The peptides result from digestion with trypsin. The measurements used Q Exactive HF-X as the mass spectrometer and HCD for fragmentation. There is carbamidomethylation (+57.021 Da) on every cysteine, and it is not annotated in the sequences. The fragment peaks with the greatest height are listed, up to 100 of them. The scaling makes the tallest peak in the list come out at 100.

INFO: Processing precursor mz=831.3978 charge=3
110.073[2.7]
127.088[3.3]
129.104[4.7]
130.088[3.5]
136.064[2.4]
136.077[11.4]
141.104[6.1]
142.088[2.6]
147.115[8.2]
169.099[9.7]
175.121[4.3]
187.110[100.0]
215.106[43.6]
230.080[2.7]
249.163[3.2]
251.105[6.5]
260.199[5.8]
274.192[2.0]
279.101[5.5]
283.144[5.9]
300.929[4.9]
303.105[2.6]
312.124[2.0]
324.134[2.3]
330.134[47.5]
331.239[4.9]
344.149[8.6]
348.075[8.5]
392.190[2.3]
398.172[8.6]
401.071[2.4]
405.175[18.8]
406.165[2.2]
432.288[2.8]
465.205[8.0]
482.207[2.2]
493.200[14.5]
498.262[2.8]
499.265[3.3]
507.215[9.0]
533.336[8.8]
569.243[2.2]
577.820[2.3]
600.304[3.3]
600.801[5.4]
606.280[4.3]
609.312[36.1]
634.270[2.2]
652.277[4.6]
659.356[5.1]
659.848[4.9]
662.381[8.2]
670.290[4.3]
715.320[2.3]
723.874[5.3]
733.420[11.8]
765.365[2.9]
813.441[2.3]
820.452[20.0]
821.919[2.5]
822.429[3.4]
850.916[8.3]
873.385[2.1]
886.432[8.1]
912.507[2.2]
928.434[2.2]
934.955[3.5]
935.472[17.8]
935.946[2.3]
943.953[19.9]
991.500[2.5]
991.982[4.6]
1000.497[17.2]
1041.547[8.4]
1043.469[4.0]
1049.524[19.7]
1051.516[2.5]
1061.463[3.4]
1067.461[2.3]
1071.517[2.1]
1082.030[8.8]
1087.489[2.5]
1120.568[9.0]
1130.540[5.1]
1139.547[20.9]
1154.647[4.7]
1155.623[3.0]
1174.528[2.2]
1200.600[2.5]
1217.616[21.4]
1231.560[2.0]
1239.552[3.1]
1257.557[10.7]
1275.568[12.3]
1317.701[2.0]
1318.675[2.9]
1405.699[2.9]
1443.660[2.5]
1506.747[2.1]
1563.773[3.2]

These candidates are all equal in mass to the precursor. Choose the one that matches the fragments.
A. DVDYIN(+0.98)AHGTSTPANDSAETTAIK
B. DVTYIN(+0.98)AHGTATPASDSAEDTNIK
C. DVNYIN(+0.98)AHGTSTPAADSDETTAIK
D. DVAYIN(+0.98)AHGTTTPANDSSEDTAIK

The answer is DVDYIN(+0.98)AHGTSTPANDSAETTAIK, option A.

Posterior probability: 99%
Assignments:
| m/z | ion |
|---|---|
| 110.073 | imm. H |
| 129.104 | y1-H2O |
| 130.088 | y1-NH3 |
| 136.077 | imm. Y |
| 141.104 | PA-CO internal |
| 147.115 | y1 |
| 169.099 | PA internal |
| 187.110 | a2 |
| 215.106 | b2 |
| 230.080 | ND internal |
| 251.105 | DY-CO internal |
| 260.199 | y2 |
| 279.101 | DY internal |
| 283.144 | PAN internal |
| 312.124 | b3-H2O |
| 324.134 | N(+0.98)AH internal |
| 330.134 | b3 |
| 331.239 | y3 |
| 392.190 | DYI internal |
| 398.172 | PAND internal |
| 432.288 | y4 |
| 465.205 | b8²⁺ |
| 493.200 | b4 |
| 507.215 | DYIN(+0.98) internal |
| 533.336 | y5 |
| 600.304 | y12-H2O²⁺ |
| 600.801 | y12-NH3²⁺ |
| 606.280 | b5 |
| 609.312 | y12²⁺ |
| 662.381 | y6 |
| 733.420 | y7 |
| 820.452 | y8 |
| 850.916 | y17²⁺ |
| 886.432 | y18²⁺ |
| 934.955 | y19-H2O²⁺ |
| 935.472 | y9 |
| 943.953 | y19²⁺ |
| 991.982 | y20-NH3²⁺ |
| 1000.497 | y20²⁺ |
| 1049.524 | y10 |
| 1082.030 | y21²⁺ |
| 1087.489 | b10 |
| 1120.568 | y11 |
| 1130.540 | y22-H2O²⁺ |
| 1139.547 | y22²⁺ |
| 1200.600 | y12-NH3 |
| 1217.616 | y12 |
| 1257.557 | b12-H2O |
| 1275.568 | b12 |
| 1318.675 | y13 |
| 1405.699 | y14 |
| 1443.660 | b14 |
| 1506.747 | y15 |
| 1563.773 | y16 |